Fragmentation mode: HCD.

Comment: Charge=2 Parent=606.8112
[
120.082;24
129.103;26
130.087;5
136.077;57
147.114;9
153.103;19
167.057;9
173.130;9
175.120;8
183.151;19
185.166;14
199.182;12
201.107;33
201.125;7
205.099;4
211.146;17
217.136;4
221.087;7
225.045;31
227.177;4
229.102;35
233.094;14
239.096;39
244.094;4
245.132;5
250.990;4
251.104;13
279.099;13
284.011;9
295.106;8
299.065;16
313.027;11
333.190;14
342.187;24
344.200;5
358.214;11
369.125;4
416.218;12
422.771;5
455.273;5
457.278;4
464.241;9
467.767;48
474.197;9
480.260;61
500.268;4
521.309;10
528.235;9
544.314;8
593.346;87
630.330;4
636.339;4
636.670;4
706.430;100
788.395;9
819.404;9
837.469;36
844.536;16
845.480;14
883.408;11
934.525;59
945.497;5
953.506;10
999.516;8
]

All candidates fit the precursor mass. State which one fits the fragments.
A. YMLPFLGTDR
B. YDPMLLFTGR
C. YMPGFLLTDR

Answer: B
Matches (b and y ions) = 2 for A, 9 for B and 2 for C.

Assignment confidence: secure
Ions assigned:
y6 706.430
y5 593.346
y4 480.260
y8 934.525
imm Y 136.077
y8++ 467.767
y7 837.469
internal PM 229.102
internal PM-CO 201.107
imm F 120.082
internal PML 342.187
y3 333.190
b2 279.099
a2 251.104
internal LL-CO 199.182
y1 175.120
internal ML 245.132
internal PMLL 455.273
internal ML-CO 217.136
internal LL 227.177